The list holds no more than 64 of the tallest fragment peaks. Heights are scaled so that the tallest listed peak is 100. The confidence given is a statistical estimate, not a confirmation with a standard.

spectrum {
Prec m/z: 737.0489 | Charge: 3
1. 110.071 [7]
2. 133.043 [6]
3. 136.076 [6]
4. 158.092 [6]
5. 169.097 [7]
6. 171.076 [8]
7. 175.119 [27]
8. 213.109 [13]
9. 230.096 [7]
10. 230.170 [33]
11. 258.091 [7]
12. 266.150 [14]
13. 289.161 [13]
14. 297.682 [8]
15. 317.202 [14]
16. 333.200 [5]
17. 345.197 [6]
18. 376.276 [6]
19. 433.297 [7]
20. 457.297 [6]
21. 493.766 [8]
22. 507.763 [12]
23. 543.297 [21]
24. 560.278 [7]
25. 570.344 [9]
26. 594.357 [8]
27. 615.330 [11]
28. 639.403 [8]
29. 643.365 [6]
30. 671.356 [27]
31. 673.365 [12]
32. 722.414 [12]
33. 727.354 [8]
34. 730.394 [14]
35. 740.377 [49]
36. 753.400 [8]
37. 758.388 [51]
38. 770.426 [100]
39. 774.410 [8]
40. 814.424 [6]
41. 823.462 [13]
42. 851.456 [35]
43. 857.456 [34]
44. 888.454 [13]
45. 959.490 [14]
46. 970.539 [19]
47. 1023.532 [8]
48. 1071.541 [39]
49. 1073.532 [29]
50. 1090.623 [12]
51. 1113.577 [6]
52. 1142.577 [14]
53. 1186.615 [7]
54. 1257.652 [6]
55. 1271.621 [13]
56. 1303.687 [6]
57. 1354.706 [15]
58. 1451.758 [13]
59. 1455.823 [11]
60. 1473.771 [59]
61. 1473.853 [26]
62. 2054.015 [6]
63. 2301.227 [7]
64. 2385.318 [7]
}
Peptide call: [+229.1629]-SPEQSPPAINANTLQQER (99%)
Modified residues: a TMT 6/10/11-plex tag on the N-terminus | Elemental formula: C90[13C]4H154N27[15N]O33 | Mass error: -4.0 ppm | Matched intensity: 40% | Bonds covered: 14 of 17 | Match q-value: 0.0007 | Observed mass: 2208.125 Da
Annotated peaks: 758.388 = b5+, 740.377 = b5-H2O+, 230.170 = cleaved tag, 1073.532 = y9+, 175.119 = y1+, 671.356 = b4+, 543.297 = b3+, 1354.706 = y12+, 959.490 = y8+, 730.394 = a5+, 266.150 = int(PPA), 317.202 = b1+, 1451.758 = y13+, 888.454 = y7+, 673.365 = y5+, 774.410 = y6+, 1023.532 = b8+, 560.278 = y4+, 1186.615 = y10+, 1303.687 = b11-H2O+, 643.365 = a4+, 158.092 = y1-NH3+, 1257.652 = y11+

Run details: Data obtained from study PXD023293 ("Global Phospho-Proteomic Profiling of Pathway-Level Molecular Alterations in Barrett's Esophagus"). Species: Homo sapiens. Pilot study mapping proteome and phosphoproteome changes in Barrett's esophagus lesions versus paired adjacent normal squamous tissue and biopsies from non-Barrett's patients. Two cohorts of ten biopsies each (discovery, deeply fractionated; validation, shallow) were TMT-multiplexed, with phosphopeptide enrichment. Recorded for this sample: material: esophageal biopsy; multiplexed: Barrett's esophagus, paired adjacent normal and non-Barrett's control biopsies. The sample was digested using trypsin. Instrument of acquisition: Q Exactive HF-X. Charge deconvolution was applied to those fragments whose charge was readable.